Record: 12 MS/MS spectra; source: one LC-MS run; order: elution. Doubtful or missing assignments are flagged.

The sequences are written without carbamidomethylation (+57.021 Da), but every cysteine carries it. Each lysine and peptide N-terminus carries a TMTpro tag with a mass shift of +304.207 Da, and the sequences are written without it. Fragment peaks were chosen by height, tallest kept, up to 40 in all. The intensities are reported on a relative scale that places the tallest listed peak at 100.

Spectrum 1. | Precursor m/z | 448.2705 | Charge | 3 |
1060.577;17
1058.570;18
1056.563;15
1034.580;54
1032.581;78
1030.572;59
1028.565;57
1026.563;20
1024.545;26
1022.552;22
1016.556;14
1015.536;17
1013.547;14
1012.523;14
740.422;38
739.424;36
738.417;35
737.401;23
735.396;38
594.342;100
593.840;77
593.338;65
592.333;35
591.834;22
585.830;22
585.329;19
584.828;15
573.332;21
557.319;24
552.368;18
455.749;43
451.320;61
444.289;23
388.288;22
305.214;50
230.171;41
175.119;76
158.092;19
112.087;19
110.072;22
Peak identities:
451.320 → y1
112.087 → immonium R-NH3
305.214 → cleaved tag
Best hit: RTSGGEK, possible
Measured neutral mass: 1341.790 Da

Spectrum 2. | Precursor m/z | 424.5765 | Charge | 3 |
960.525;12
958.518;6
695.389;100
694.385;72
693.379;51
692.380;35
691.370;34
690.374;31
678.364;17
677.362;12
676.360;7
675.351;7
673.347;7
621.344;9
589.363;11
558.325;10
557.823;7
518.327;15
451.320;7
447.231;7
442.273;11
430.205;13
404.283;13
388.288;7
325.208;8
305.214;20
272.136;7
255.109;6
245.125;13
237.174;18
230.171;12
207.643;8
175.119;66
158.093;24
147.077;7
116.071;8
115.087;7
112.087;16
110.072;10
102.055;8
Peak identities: -
Best hit: no reliable match
Measured neutral mass: 1270.708 Da

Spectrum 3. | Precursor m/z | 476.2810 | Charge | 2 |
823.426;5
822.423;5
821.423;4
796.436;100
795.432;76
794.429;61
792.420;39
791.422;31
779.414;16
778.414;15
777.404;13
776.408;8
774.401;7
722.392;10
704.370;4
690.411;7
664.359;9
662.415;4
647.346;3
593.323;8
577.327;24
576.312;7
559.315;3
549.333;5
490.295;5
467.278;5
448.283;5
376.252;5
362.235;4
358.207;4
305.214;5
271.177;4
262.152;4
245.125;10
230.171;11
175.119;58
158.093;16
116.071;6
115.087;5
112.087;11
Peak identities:
175.119 → y1
262.152 → y2
576.312 → y6
376.252 → b1
490.295 → b3
577.327 → b4
690.411 → b5
158.093 → y1-NH3
245.125 → y2-NH3
358.207 → y3-NH3
559.315 → b4-H2O
549.333 → a4
662.415 → a5
467.278 → prec-H2O^2+
112.087 → immonium R-NH3
305.214 → cleaved tag
Best hit: AGGSISR, likely
Measured neutral mass: 950.547 Da

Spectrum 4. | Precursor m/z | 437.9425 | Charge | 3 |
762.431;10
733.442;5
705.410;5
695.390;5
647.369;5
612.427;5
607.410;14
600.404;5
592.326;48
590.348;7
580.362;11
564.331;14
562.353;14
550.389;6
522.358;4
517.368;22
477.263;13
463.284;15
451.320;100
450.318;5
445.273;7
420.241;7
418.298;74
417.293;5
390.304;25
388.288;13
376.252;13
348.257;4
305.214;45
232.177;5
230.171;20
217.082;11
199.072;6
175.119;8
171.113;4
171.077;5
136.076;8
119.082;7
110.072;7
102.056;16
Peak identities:
451.320 → y1
550.389 → y2
607.410 → y3
376.252 → b1
463.284 → b2
592.326 → b3
705.410 → b4
762.431 → b5
445.273 → b2-H2O
348.257 → a1
564.331 → a3
102.056 → immonium E
305.214 → cleaved tag
Best hit: ASEIGVK, probable
Formula: C46[13C]14H104N10[15N]4O17; Precursor error: +0.1 ppm; Explained intensity: 49%; Backbone bonds with an ion: 6 of 6; Measured neutral mass: 1310.806 Da

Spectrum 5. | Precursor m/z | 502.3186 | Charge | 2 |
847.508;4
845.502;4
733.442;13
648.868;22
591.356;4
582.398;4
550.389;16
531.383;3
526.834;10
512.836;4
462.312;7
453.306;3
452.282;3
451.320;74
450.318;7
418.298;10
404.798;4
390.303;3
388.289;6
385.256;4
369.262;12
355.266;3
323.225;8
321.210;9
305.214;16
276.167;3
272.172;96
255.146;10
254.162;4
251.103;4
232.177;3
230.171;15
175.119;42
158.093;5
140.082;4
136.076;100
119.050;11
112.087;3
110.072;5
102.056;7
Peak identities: -
Best hit: not identified
Measured neutral mass: 1002.623 Da

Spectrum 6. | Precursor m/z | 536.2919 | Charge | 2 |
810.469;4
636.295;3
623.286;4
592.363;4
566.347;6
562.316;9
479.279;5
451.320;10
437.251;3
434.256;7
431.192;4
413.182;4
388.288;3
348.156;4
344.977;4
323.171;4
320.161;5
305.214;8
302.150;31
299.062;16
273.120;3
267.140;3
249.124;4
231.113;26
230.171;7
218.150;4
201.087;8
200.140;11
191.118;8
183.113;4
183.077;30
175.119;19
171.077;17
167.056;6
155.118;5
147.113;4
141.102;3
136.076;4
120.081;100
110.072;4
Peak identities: -
Best hit: no reliable match
Measured neutral mass: 1070.569 Da

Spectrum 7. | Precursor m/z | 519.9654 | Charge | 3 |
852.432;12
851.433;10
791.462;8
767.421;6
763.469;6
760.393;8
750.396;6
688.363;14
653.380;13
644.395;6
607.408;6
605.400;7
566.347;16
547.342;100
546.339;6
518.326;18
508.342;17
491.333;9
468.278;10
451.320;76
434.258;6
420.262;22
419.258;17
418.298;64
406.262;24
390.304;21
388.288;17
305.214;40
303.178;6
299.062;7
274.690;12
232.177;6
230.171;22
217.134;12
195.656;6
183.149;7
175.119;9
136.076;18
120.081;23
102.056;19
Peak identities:
451.320 → y1
566.347 → y2
653.380 → y3
767.421 → y4
418.298 → b1
547.342 → b2
644.395 → b3
791.462 → b4
750.396 → y4-NH3
390.304 → a1
763.469 → a4
102.056 → immonium E
120.081 → immonium F
305.214 → cleaved tag
Best hit: IEPFNSDK, confident
Formula: C58[13C]14H114N12[15N]4O21; Precursor error: +3.1 ppm; Explained intensity: 57%; Backbone bonds with an ion: 7 of 7; Measured neutral mass: 1556.874 Da

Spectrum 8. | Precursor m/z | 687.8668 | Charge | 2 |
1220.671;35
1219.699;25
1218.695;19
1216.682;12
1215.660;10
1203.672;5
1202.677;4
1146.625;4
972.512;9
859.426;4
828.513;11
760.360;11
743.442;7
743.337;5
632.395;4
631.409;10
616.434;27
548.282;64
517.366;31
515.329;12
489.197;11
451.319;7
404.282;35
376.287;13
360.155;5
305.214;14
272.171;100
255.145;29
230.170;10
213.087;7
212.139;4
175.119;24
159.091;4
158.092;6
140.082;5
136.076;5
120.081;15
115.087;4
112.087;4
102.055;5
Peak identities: -
Best hit: no confident match
Measured neutral mass: 1373.719 Da
A peptide near this m/z would explain some peaks: VIVPDFEPR, 2+, precursor 688.40. Ions: y1 175.119, y2 272.171, b2 517.366, y4 548.282, b3 616.434, y6 760.360, b5 828.513, y7 859.426, y8 972.512

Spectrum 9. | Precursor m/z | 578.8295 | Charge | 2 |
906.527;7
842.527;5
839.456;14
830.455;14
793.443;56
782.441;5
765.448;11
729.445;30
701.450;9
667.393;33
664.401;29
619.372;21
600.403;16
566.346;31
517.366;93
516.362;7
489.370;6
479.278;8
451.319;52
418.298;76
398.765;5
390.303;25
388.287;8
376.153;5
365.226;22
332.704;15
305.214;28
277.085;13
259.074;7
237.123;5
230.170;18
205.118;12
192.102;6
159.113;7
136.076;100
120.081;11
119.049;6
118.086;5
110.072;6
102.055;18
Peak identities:
118.086 → y1
205.118 → y2
418.298 → b1
619.372 → b3
782.441 → b4
839.456 → b5
390.303 → a1
136.076 → immonium Y
305.214 → cleaved tag
Best hit: ISNYGISV, probable
Formula: C46[13C]7H86N10[15N]2O16; Precursor error: -1.4 ppm; Explained intensity: 34%; Backbone bonds with an ion: 6 of 7; Protein match: Alanine-tRNA ligase (At2g45060, Q94AZ5); Location: 265-272; Taxon: Arabidopsis thaliana; Measured neutral mass: 1155.644 Da
Likely co-fragmented peptide: IVM[Oxidation]ELYTDK, 3+, precursor 579.33. Ions: y1 451.319, b2 517.366, y2 566.346, b3 664.401, y3 667.393, b4 793.443, y4 830.455, b5 906.527

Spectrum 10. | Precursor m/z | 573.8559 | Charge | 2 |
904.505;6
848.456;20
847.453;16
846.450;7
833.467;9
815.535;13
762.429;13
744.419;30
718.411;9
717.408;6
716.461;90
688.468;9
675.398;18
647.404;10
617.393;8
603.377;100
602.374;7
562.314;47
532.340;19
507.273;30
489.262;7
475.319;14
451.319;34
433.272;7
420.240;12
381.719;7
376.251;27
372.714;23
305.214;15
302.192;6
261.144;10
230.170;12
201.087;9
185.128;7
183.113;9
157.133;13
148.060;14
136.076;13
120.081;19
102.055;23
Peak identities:
148.060 → y1
261.144 → y2
376.251 → b1
475.319 → b2
532.340 → b3
603.377 → b4
716.461 → b5
815.535 → b6
688.468 → a5
102.055 → immonium E
305.214 → cleaved tag
Best hit: AVGAIVALE, confident
Formula: C46[13C]7H92N10[15N]2O15; Precursor error: -0.7 ppm; Explained intensity: 45%; Backbone bonds with an ion: 8 of 8; Measured neutral mass: 1145.697 Da

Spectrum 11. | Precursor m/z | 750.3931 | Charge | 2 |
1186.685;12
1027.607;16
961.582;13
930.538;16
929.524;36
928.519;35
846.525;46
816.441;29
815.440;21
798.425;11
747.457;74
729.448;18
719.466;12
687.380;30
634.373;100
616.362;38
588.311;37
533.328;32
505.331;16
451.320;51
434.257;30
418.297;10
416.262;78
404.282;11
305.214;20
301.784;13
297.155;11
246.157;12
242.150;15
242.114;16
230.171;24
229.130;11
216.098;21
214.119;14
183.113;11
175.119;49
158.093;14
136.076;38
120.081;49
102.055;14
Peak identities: -
Best hit: not identified
Measured neutral mass: 1498.772 Da
A peptide near this m/z would explain some peaks: EVTIVNTGTVLQVGDGIAR, 3+, precursor 749.43. Ions: y1 175.119, y2 246.157, y4 416.262, b2 533.328, y6 588.311, b3 634.373, y7 687.380, b4 747.457, y8 815.440, b5 846.525, y9 928.519

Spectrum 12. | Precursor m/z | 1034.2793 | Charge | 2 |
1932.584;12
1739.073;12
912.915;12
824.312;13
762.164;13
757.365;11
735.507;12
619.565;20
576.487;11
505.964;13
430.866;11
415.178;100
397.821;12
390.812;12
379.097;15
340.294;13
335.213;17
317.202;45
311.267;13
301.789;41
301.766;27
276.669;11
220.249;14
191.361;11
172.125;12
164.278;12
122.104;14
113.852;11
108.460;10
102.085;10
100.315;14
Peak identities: -
Best hit: no peptide assigned
Measured neutral mass: 2066.544 Da

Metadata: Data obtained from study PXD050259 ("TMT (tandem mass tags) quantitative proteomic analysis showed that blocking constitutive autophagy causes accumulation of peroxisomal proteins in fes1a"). The sample was obtained from Arabidopsis thaliana. Conditions of this sample: material: seedlings; medium: MS solid medium. Enzymatic digestion was performed using trypsin. Setup: Q Exactive HF, HCD.